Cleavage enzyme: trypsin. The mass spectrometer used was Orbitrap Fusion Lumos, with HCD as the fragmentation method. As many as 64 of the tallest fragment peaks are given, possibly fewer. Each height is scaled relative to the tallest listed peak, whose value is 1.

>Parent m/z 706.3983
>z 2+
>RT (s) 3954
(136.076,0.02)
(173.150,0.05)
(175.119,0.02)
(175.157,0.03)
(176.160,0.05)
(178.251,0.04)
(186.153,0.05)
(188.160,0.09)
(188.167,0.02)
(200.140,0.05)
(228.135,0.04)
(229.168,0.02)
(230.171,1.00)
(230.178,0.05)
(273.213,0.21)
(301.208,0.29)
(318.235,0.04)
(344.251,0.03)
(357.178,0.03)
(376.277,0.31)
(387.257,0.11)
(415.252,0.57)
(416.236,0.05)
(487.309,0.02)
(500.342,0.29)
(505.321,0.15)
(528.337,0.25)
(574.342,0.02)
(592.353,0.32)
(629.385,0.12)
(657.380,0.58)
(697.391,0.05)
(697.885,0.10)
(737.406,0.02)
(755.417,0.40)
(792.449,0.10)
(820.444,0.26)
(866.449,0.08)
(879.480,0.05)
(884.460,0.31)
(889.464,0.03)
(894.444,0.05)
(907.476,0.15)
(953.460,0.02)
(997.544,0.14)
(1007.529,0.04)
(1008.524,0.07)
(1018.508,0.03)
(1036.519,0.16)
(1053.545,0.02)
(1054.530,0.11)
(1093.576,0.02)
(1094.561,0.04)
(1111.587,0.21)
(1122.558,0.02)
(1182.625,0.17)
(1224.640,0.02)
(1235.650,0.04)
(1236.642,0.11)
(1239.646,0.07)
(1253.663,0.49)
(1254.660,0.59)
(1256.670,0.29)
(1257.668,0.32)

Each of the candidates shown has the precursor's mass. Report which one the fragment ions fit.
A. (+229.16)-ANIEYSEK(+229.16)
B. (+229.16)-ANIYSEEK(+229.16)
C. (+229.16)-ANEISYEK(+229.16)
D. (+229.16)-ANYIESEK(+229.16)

The answer is A, (+229.16)-ANIEYSEK(+229.16). b and y ion matches: 14 for A, 10 for B, 10 for C and 10 for D.

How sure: 0.99
Ions assigned: y1 at 376.28; y2 at 505.32; y3 at 592.35; y4 at 755.42; y5 at 884.46; y6 at 997.54; y7 at 1111.59; b1 at 301.21; b2 at 415.25; b3 at 528.34; b4 at 657.38; b5 at 820.44; b6 at 907.48; b7 at 1036.52; y2-18 at 487.31; y3-18 at 574.34; y4-18 at 737.41; y5-18 at 866.45; y7-18 at 1093.58; y7-17 at 1094.56; b6-18 at 889.46; b7-18 at 1018.51; a1 at 273.21; a2 at 387.26; a3 at 500.34; a4 at 629.39; a5 at 792.45; a6 at 879.48; a7 at 1008.52; prec-18^2 at 697.39; prec-17^2 at 697.89; internal NI-28 at 200.14; internal NI at 228.14; internal NIE at 357.18; imm(Y) at 136.08; intact tag at 230.17